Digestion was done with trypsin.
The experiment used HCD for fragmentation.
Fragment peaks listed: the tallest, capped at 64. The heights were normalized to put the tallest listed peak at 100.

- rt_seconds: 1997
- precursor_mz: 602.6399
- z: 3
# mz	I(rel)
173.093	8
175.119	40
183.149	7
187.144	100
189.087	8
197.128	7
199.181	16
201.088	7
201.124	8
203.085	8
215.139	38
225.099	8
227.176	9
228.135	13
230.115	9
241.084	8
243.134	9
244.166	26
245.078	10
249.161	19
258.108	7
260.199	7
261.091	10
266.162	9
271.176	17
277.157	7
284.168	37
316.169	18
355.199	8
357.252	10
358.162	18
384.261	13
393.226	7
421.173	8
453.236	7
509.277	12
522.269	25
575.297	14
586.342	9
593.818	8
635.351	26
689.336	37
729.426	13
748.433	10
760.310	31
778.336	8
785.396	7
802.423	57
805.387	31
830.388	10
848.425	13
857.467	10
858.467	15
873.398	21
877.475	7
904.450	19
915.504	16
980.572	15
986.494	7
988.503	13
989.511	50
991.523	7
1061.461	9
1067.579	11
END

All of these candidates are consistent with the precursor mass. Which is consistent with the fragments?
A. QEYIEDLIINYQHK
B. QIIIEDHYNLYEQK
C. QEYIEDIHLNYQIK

Answer: A, QEYIEDLIINYQHK.

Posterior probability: 99%
Fragment ions: y2 = 284.168, y4 = 575.297, y5 = 689.336, y6 = 802.423, y7 = 915.504, b2 = 258.108, b3 = 421.173, b6 = 778.336, b13 2+ = 830.388, y2-H2O = 266.162, y6-NH3 = 785.396, b2-NH3 = 241.084, b6-H2O = 760.310, b7-H2O = 873.398, b8-H2O = 986.494, a2 = 230.115, int(IED) = 358.162
Probably mixed in: LKDTDTEEELIEAFR (3+), giving y1 = 175.119, y3 = 393.226, y4 = 522.269, y5 = 635.351, y6 = 748.433, y7 = 877.475, b9 = 1061.461